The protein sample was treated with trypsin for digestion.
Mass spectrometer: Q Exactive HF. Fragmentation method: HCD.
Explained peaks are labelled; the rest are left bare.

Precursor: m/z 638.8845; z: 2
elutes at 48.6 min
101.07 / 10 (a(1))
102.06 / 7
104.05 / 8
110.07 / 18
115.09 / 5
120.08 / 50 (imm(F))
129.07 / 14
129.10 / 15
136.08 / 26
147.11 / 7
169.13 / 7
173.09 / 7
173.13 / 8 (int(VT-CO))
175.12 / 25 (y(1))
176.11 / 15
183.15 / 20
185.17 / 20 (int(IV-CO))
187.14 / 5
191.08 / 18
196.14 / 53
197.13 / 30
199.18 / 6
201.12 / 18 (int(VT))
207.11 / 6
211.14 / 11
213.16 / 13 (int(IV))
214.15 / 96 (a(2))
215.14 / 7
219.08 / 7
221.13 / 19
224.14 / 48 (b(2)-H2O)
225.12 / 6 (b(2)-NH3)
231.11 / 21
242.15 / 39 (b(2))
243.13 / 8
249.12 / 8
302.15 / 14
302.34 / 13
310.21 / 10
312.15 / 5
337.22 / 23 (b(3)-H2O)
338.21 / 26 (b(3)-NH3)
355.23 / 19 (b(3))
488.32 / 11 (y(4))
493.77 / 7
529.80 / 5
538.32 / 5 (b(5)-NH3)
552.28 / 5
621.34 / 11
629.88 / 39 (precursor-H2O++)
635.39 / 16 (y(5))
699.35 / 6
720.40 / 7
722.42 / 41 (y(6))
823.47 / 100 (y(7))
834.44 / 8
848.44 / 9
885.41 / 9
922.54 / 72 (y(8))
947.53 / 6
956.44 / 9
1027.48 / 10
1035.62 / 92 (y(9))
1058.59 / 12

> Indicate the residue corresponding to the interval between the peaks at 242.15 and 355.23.
For a gap of 113.08, the match is leucine or isoleucine (L/I), with residue mass 113.08.

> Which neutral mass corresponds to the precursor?
Applying (m/z − 1.00728) × 2 yields 1275.754 Da.

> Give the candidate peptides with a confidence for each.
QIIVTSFSLLR (secure, 99%)

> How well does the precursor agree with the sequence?
With a calculated m/z of 638.8848, the error comes to -0.5 ppm.

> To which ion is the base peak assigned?
The ion y(7) gives the peak at m/z 823.47; it corresponds to the last 7 residues (TSFSLLR), charge 1+.